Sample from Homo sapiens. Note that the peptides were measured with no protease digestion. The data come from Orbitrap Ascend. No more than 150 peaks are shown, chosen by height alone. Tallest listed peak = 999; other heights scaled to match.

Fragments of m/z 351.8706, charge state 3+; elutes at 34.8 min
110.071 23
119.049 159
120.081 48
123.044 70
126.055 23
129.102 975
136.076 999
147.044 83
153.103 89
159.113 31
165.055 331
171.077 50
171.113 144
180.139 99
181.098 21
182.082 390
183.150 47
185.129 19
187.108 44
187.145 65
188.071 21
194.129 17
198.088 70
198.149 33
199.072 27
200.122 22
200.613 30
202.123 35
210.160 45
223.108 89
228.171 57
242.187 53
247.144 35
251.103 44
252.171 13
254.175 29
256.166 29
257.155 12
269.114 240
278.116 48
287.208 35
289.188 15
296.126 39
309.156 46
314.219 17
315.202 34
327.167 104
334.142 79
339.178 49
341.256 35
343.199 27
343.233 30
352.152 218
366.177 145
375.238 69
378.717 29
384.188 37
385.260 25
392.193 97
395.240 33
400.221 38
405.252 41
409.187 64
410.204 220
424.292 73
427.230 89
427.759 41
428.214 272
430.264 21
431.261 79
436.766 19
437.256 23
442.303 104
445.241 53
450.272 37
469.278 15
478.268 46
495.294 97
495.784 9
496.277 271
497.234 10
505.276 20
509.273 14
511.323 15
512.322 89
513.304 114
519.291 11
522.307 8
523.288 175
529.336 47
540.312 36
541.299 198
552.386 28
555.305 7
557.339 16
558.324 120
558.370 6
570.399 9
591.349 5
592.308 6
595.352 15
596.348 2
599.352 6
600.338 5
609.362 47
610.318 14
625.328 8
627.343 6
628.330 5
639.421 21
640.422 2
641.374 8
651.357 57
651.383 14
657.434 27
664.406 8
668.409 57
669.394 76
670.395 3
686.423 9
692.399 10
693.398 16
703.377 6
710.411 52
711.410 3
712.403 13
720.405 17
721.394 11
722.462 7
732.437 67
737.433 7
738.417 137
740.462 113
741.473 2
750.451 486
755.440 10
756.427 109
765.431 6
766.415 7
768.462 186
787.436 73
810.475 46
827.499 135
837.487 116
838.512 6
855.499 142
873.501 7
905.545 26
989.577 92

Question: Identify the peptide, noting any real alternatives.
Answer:
#1 QSKTIKVSY - 99%

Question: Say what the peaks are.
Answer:
y1: 182.08
y2: 269.11
y4: 496.28
y5: 609.36
y6: 710.41
y7: 838.51
b4: 445.24
b5: 558.32
b6: 686.42
b8(2+): 436.77
y2-H2O: 251.10
y4-H2O: 478.27
y5-H2O: 591.35
y6-H2O: 692.40
b2-H2O: 198.09
b2-NH3: 199.07
b3-NH3: 327.17
b4-H2O: 427.23
b4-NH3: 428.21
b5-H2O: 540.31
b5-NH3: 541.30
b6-H2O: 668.41
b6-NH3: 669.39
b7-NH3: 768.46
b8-NH3: 855.50
b8-H2O(2+): 427.76
internal KVS: 315.20
internal IKV: 341.26
internal KTI: 343.23
internal SKTI: 430.26
internal TIKV: 442.30
Imm-Y: 136.08
b6-NH3 M+1: 670.40
y6 M+1: 711.41

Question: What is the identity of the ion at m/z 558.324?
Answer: Peak m/z 558.324 -> b5: the first 5 residues (QSKTI), charge 1+.

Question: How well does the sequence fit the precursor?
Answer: The calculated m/z equals 351.8695; accordingly, the error equals +3.2 ppm.

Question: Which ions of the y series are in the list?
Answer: y1, y2, y4, y5, y6 and y7.